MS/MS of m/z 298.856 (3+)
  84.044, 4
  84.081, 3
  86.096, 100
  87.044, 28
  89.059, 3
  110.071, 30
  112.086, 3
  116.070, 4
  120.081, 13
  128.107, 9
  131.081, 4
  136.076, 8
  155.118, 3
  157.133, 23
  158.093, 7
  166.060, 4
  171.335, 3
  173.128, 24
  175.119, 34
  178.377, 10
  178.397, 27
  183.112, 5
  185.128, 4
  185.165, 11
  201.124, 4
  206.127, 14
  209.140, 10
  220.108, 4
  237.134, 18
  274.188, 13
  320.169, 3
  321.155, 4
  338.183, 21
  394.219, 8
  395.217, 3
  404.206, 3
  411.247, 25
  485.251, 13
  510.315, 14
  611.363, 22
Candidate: ALVTVHVR 99%
Calculated monoisotopic mass: 893.5447 Da | Share of listed intensity explained: 70% | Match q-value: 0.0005 | Order not shown by the fragments: A1-L2
Ions assigned: 175.12 [y1] | 274.19 [y2] | 411.25 [y3] | 206.13 [y3++] | 510.32 [y4] | 611.36 [y5] | 185.13 [b2] | 158.09 [y1-NH3] | 394.22 [y3-NH3] | 157.13 [a2] | 173.13 [int(VT-CO)] | 183.11 [int(VT-H2O)] | 201.12 [int(VT)] | 209.14 [int(VH-CO)] | 237.13 [int(VH)] | 320.17 [int(TVH-H2O)] | 338.18 [int(TVH)] | 86.10 [immonium L/I] | 110.07 [immonium H] | 112.09 [immonium R-NH3]

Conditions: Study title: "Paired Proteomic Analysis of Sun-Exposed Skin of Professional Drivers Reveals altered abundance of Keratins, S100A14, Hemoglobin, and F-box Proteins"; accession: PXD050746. Sample source (organism): Homo sapiens. Sample details: material: facial skin (microdermabrasion sample). Digest: trypsin. For these measurements the instrument was Orbitrap Fusion Lumos and fragmentation was done by HCD.